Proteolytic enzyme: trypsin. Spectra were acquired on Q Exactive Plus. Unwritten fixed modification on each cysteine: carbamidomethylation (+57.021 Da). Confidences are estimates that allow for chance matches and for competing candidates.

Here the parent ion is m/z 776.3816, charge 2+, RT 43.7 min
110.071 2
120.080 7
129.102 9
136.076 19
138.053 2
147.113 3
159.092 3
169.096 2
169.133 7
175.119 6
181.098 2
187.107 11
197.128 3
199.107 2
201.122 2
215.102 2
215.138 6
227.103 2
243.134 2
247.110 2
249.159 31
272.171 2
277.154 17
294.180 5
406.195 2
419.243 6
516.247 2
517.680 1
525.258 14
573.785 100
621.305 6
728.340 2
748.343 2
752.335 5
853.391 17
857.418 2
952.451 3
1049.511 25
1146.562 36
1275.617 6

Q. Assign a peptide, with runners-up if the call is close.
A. LYEPPVTMSDMLR
Probability: 99%
Close rivals: none in contention

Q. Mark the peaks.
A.
mz,ion
136.076,imm Y
169.133,int. PV-28
175.119,y1
197.128,int. PV
199.107,int. EP-28
201.122,int. VT
227.103,int. EP
249.159,a2
277.154,b2
294.180,int. PPV
406.195,b3
419.243,y3
516.247,y9-18^2
525.258,y9^2
573.785,y10^2
621.305,y5
752.335,y6
853.391,y7
952.451,y8
1049.511,y9
1146.562,y10
1275.617,y11

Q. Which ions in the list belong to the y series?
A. y1, y3, y5, y6, y7, y8, y9, y10 and y11.

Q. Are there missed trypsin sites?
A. Count: 0.

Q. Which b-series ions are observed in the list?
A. b2 and b3.

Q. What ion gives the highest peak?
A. Ion y10^2 is the peak at m/z 573.785: the last 10 residues (PPVTMSDMLR), charge 2+.